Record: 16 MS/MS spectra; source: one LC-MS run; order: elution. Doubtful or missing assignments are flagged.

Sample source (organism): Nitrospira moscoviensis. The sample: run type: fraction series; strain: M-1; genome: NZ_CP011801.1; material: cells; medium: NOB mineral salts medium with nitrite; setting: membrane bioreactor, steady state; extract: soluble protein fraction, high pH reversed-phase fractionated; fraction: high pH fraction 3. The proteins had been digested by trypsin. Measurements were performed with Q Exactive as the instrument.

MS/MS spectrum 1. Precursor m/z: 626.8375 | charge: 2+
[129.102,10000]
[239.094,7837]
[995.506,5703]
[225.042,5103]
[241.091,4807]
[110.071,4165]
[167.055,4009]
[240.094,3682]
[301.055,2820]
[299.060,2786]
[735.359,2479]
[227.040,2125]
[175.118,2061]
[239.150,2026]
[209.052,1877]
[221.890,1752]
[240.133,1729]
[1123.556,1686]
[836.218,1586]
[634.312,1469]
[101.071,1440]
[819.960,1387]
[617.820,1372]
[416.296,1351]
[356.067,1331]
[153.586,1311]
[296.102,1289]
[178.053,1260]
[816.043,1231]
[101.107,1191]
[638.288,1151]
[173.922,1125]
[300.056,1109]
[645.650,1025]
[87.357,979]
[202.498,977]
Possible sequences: {"KQFITSSEGVR via the M+1 peak": "confident"}
Share of listed intensity explained: 22%
Interpreted peaks:
m/z 101.07: imm. Q
m/z 101.11: a1
m/z 175.12: y1
m/z 239.15: b2-H2O
m/z 240.13: b2-NH3
m/z 617.82: p-NH3(2+)
m/z 634.31: y6
m/z 735.36: y7
m/z 995.51: y9

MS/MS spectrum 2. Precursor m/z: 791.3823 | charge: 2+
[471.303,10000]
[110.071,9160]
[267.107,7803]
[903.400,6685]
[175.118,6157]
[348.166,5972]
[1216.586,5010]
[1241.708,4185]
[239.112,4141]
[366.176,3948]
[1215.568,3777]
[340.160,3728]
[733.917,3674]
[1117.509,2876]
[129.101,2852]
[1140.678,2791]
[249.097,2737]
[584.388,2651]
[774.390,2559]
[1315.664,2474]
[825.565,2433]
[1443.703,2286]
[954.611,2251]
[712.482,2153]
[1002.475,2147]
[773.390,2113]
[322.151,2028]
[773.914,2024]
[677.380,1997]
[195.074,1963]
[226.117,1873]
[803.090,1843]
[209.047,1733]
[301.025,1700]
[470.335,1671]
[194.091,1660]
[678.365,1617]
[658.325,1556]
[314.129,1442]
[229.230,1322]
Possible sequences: {"HEVVNVGHNSGEFR via the M+1 peak": "probable"}
Share of listed intensity explained: 43%
Interpreted peaks:
m/z 110.07: imm. H
m/z 175.12: y1
m/z 239.11: a2
m/z 249.10: b2-H2O
m/z 267.11: b2
m/z 348.17: b3-H2O
m/z 366.18: b3
m/z 678.37: b6
m/z 903.40: y8
m/z 1002.48: y9
m/z 1215.57: y11
m/z 1443.70: y13

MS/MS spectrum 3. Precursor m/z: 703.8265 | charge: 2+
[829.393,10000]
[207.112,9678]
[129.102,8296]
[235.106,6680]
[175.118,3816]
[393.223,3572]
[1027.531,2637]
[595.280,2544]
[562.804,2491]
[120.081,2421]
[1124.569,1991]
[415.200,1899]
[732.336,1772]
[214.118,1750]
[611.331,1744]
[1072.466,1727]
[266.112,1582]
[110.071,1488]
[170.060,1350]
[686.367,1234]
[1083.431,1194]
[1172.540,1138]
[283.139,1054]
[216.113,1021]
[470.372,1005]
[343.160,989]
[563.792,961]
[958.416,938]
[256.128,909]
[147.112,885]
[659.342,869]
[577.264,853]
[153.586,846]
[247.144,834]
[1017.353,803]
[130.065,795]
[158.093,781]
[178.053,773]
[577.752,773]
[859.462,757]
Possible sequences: {"SFVNEPHSDFAR via the M+1 peak": "confident"}
Share of listed intensity explained: 60%
Interpreted peaks:
m/z 110.07: imm. H
m/z 120.08: imm. F
m/z 158.09: y1-NH3
m/z 175.12: y1
m/z 207.11: a2
m/z 214.12: int VN
m/z 235.11: b2
m/z 247.14: int FV
m/z 343.16: int VNE
m/z 393.22: y3
m/z 415.20: y7(2+)
m/z 577.26: b5
m/z 577.75: y10-NH3(2+)
m/z 595.28: y5
m/z 732.34: y6
m/z 829.39: y7
m/z 958.42: y8
m/z 1072.47: y9

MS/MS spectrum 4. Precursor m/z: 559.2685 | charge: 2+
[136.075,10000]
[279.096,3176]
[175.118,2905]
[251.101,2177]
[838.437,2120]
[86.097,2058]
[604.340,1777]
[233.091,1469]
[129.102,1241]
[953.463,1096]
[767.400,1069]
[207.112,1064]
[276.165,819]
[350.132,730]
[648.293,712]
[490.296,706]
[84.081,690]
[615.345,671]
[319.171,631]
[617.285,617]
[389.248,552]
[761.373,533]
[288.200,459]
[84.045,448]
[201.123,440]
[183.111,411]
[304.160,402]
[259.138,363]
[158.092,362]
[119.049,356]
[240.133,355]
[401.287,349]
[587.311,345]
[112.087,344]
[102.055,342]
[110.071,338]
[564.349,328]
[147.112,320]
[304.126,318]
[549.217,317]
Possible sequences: {"YDAYNTLTR via the M+1 peak": "confident"}
Share of listed intensity explained: 70%
Interpreted peaks:
m/z 86.10: imm. L/I
m/z 112.09: imm. R-NH3
m/z 136.08: imm. Y
m/z 158.09: y1-NH3
m/z 175.12: y1
m/z 251.10: a2
m/z 259.14: y2-NH3
m/z 276.17: y2
m/z 279.10: b2
m/z 350.13: b3
m/z 389.25: y3
m/z 490.30: y4
m/z 587.31: y5-NH3
m/z 604.34: y5
m/z 767.40: y6
m/z 838.44: y7
m/z 953.46: y8

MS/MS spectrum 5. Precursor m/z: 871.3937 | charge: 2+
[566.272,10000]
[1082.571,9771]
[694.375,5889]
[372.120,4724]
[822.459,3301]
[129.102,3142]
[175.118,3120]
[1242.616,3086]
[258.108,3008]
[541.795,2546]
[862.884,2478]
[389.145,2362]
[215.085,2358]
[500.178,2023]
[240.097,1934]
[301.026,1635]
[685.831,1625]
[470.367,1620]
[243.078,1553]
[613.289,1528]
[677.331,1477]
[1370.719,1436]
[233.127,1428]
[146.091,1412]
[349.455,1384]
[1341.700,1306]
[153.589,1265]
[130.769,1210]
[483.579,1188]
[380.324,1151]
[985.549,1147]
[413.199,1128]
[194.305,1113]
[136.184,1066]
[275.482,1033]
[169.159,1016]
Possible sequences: {"C[Pyro-carbamidomethyl]VEQC[Carbamidomethyl]PYKKPMYR": "likely"}
Interpreted peaks:
m/z 175.12: y1
m/z 215.09: a2
m/z 240.10: int EQ-H2O
m/z 243.08: b2
m/z 258.11: int EQ
m/z 372.12: b3
m/z 500.18: b4
m/z 541.80: y8(2+)
m/z 566.27: y4
m/z 613.29: y9-NH3(2+)
m/z 677.33: y5-NH3
m/z 685.83: y10(2+)
m/z 694.38: y5
m/z 822.46: y6
m/z 862.88: p-NH3(2+)
m/z 1082.57: y8
m/z 1242.62: y9

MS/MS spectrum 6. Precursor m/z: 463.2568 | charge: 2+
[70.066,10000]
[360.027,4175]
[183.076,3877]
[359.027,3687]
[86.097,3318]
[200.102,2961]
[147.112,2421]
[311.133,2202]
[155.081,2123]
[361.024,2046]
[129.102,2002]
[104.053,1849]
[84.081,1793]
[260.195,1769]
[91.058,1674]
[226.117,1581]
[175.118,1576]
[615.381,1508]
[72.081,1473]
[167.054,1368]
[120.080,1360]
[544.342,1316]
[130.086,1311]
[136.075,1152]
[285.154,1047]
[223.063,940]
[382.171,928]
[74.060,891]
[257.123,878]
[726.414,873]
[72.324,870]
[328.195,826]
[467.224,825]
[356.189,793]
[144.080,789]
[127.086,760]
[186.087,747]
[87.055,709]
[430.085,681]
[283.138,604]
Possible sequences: {"[Formyl]-GPQAANVLK": "probable"}
Share of listed intensity explained: 64%
Interpreted peaks:
m/z 70.07: imm. P
m/z 72.08: imm. V
m/z 84.08: imm. K-NH3
m/z 86.10: imm. L/I
m/z 87.06: imm. N
m/z 129.10: y1-H2O
m/z 130.09: y1-NH3
m/z 147.11: y1
m/z 155.08: a2
m/z 183.08: b2
m/z 186.09: int AN
m/z 200.10: int QA
m/z 226.12: int PQ
m/z 257.12: int AAN
m/z 260.20: y2
m/z 283.14: a3
m/z 285.15: int ANV
m/z 311.13: b3
m/z 356.19: int AANV
m/z 382.17: b4
m/z 544.34: y5
m/z 615.38: y6
m/z 726.41: y7-NH3

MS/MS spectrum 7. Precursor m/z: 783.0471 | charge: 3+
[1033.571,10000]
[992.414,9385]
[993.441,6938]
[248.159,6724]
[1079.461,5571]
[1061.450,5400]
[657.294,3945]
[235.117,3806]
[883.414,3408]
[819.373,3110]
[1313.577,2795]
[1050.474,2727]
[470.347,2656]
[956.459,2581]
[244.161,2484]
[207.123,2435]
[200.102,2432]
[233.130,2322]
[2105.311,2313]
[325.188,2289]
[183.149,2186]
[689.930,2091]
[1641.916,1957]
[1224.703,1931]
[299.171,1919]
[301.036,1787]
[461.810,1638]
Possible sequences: {"RTPYEETDSPHPLNQYGLTK via the M+1 peak": "probable"}
Share of listed intensity explained: 68%
Interpreted peaks:
m/z 207.12: int PH-CO
m/z 235.12: int PH
m/z 248.16: y2
m/z 325.19: int PLN
m/z 657.29: b11(2+)
m/z 819.37: b14(2+)
m/z 883.41: b15(2+)
m/z 992.41: b8
m/z 993.44: b17(2+)
m/z 1033.57: y9
m/z 1061.45: b9-H2O
m/z 1079.46: b9
m/z 1313.58: b11

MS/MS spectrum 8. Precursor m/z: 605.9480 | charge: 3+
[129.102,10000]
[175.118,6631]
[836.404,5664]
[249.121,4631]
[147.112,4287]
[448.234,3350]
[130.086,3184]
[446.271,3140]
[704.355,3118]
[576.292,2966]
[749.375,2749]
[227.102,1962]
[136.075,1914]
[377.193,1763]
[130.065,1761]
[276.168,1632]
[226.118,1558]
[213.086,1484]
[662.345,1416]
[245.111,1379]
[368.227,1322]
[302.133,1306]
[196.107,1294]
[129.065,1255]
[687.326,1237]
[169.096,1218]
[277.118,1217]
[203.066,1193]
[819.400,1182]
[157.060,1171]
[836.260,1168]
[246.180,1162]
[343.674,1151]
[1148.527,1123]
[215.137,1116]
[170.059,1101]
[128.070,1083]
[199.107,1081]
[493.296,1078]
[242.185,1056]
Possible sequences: {"FEDFKDETVQQAAMR via the M+1 peak": "confident"}
Share of listed intensity explained: 30%
Interpreted peaks:
m/z 175.12: y1
m/z 249.12: a2
m/z 277.12: b2
m/z 377.19: y3
m/z 448.23: y4
m/z 576.29: y5
m/z 687.33: y6-NH3
m/z 704.36: y6
m/z 1148.53: y10

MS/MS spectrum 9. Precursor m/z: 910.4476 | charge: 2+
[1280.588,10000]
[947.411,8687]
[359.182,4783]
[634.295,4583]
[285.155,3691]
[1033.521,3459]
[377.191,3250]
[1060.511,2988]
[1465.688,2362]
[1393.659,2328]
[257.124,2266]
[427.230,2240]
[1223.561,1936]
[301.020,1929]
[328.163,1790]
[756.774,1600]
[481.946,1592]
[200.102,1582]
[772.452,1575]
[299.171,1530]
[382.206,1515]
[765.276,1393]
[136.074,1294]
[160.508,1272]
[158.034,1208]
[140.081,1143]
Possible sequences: {"VGQAAIGYIPTDQEW[Oxidation]R": "likely"}
Interpreted peaks:
m/z 136.07: imm. Y
m/z 200.10: int QA
m/z 257.12: int GQA
m/z 285.16: b3
m/z 328.16: int GQAA
m/z 359.18: y2-H2O
m/z 377.19: y2
m/z 427.23: b5
m/z 634.30: y4
m/z 947.41: y7
m/z 1060.51: y8
m/z 1223.56: y9
m/z 1280.59: y10
m/z 1393.66: y11

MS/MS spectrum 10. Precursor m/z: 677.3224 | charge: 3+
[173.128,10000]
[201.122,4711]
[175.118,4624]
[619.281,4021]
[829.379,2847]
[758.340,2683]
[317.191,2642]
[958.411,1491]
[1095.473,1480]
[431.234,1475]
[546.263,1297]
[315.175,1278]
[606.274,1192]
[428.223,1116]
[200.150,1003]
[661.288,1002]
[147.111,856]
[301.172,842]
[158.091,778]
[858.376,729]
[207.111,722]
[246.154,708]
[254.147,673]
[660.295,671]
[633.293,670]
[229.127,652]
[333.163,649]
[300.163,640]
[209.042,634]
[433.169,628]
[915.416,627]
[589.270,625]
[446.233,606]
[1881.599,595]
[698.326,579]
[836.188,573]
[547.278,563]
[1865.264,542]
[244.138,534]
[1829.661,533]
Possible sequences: {"TVLSAYLDAHEAPDDQQR via the M+1 peak": "confident"}
Share of listed intensity explained: 57%
Interpreted peaks:
m/z 158.09: y1-NH3
m/z 173.13: a2
m/z 175.12: y1
m/z 201.12: b2
m/z 431.23: y3
m/z 546.26: y4
m/z 661.29: y5
m/z 758.34: y6
m/z 829.38: y7
m/z 858.38: y15(2+)
m/z 958.41: y8
m/z 1095.47: y9

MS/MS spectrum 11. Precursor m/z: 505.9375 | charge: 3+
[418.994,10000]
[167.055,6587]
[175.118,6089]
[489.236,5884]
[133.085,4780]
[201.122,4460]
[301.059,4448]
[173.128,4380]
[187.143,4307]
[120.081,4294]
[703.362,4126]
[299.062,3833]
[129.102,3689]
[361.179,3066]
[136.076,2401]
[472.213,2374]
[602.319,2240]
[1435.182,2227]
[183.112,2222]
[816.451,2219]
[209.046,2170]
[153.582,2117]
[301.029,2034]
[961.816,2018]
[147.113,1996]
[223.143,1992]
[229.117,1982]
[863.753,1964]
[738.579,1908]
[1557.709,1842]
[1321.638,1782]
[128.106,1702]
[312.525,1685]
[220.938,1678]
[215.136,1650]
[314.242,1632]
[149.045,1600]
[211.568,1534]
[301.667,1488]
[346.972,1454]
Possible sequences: {"VTVEN[Deamidated]GVLTLQGER": "probable"}
Share of listed intensity explained: 32%
Interpreted peaks:
m/z 173.13: a2
m/z 175.12: y1
m/z 183.11: b2-H2O
m/z 201.12: b2
m/z 301.67: y5(2+)
m/z 361.18: y3
m/z 472.21: y4-NH3
m/z 489.24: y4
m/z 602.32: y5
m/z 703.36: y6
m/z 816.45: y7

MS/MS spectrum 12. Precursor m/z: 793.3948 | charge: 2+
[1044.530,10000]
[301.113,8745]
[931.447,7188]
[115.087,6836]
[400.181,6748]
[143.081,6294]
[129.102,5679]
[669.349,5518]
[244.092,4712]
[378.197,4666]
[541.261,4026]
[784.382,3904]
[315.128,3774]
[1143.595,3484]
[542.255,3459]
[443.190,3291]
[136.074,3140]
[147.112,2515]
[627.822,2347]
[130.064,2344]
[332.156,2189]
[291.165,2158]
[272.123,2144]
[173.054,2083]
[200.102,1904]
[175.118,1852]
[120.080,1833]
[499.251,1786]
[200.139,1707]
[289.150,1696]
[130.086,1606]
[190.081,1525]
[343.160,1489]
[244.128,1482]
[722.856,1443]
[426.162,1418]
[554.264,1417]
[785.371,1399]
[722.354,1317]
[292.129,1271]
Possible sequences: {"[Carbamyl]-VGDQVLFDKYSGSK": "probable"}
Share of listed intensity explained: 85%
Interpreted peaks:
m/z 115.09: a1
m/z 120.08: imm. F
m/z 129.10: y1-H2O
m/z 130.09: y1-NH3
m/z 136.07: imm. Y
m/z 143.08: b1
m/z 147.11: y1
m/z 173.05: int GD
m/z 200.10: b2
m/z 244.09: int DQ
m/z 244.13: int DK
m/z 291.17: y3
m/z 301.11: int GDQ
m/z 315.13: b3
m/z 343.16: int DQV
m/z 378.20: y4
m/z 400.18: int GDQV
m/z 426.16: b4-NH3
m/z 443.19: b4
m/z 541.26: y5
m/z 542.26: b5
m/z 627.82: y11-NH3(2+)
m/z 669.35: y6
m/z 722.35: y13(2+)
m/z 722.86: y13(2+) 13C
m/z 784.38: y7
m/z 931.45: y8
m/z 1044.53: y9
m/z 1143.60: y10

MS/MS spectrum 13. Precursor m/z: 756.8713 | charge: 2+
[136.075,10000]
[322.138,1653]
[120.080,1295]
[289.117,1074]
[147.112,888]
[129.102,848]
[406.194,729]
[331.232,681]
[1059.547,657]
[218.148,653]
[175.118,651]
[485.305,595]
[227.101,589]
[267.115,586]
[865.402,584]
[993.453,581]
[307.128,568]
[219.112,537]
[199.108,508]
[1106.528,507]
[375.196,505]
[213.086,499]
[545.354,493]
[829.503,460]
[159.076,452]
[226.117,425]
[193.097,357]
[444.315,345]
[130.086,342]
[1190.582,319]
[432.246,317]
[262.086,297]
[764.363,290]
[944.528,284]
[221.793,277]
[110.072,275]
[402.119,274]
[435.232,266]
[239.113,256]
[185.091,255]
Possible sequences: {"TGYMDDGNITLLAK via the M+1 peak": "confident"}
Share of listed intensity explained: 58%
Interpreted peaks:
m/z 129.10: y1-H2O
m/z 130.09: y1-NH3
m/z 136.08: imm. Y
m/z 147.11: y1
m/z 159.08: b2
m/z 218.15: y2
m/z 322.14: b3
m/z 331.23: y3
m/z 444.32: y4
m/z 545.35: y5
m/z 829.50: y8
m/z 944.53: y9
m/z 1059.55: y10
m/z 1190.58: y11

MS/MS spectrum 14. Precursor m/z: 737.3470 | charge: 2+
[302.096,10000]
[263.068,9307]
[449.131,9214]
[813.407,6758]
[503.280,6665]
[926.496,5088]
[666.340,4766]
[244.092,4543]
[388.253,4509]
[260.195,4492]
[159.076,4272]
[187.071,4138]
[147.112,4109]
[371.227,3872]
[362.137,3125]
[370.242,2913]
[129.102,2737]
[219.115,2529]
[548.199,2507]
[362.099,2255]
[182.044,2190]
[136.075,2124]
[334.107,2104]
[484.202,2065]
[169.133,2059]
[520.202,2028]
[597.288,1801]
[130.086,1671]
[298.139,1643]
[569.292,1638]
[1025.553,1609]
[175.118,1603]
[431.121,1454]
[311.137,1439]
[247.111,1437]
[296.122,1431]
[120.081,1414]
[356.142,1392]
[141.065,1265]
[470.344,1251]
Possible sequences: {"DADM[Oxidation]VIFYN[Deamidated]QIK": "confident"}
Share of listed intensity explained: 87%
Interpreted peaks:
m/z 120.08: imm. F
m/z 129.10: y1-H2O
m/z 130.09: y1-NH3
m/z 136.08: imm. Y
m/z 147.11: y1
m/z 159.08: a2
m/z 187.07: b2
m/z 219.12: int M[Oxidation]V-CO
m/z 244.09: int N[Deamidated]Q
m/z 247.11: int M[Oxidation]V
m/z 260.20: y2
m/z 263.07: int DM[Oxidation]
m/z 302.10: b3
m/z 311.14: int FY
m/z 334.11: int ADM[Oxidation]
m/z 362.14: int DM[Oxidation]V
m/z 370.24: y3-H2O
m/z 371.23: y3-NH3
m/z 388.25: y3
m/z 431.12: b4-H2O
m/z 449.13: b4
m/z 484.20: b5-CH4SO
m/z 503.28: y4
m/z 520.20: a5
m/z 548.20: b5
m/z 597.29: b6-CH4SO
m/z 666.34: y5
m/z 813.41: y6
m/z 926.50: y7
m/z 1025.55: y8

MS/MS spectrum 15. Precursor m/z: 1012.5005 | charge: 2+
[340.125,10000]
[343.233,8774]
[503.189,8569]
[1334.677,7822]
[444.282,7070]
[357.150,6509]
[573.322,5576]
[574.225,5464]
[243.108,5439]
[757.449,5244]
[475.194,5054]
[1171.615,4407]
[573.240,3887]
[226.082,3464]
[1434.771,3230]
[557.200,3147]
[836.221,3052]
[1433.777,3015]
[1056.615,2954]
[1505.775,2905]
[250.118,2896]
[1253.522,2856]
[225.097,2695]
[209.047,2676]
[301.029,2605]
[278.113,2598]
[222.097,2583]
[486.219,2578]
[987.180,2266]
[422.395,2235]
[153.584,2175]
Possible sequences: {"QNNYAVYN[Deamidated]DAIAIETPVK": "probable"}
Share of listed intensity explained: 68%
Interpreted peaks:
m/z 225.10: b2-H2O
m/z 226.08: b2-NH3
m/z 243.11: b2
m/z 250.12: int NY-CO
m/z 278.11: int NY
m/z 340.13: b3-NH3
m/z 343.23: y3
m/z 357.15: b3
m/z 444.28: y4
m/z 503.19: b4-NH3
m/z 573.24: b5-H2O
m/z 573.32: y5
m/z 574.23: b5-NH3
m/z 757.45: y7
m/z 1171.62: y11
m/z 1334.68: y12

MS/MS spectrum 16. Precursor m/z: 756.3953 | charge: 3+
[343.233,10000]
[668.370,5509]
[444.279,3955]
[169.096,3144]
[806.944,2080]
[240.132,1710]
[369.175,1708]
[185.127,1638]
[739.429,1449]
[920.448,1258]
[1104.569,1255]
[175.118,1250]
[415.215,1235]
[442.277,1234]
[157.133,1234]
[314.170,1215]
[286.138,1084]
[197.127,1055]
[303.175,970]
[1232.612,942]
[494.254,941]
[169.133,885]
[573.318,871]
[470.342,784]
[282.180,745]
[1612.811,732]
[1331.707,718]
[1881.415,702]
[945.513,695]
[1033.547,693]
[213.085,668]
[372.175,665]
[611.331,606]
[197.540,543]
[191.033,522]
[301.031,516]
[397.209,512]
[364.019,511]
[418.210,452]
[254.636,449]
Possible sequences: {"IGDPAAEPALVQALHDPEPAVR via the M+1 peak": "probable"}
Share of listed intensity explained: 35%
Interpreted peaks:
m/z 175.12: y1
m/z 240.13: int PAA
m/z 282.18: int PAL
m/z 286.14: b3
m/z 369.18: int PAAE
m/z 397.21: int EPAV
m/z 442.28: y4
m/z 668.37: y6
m/z 806.94: y15(2+)
m/z 920.45: y8
m/z 1033.55: y9
m/z 1104.57: y10
m/z 1331.71: y12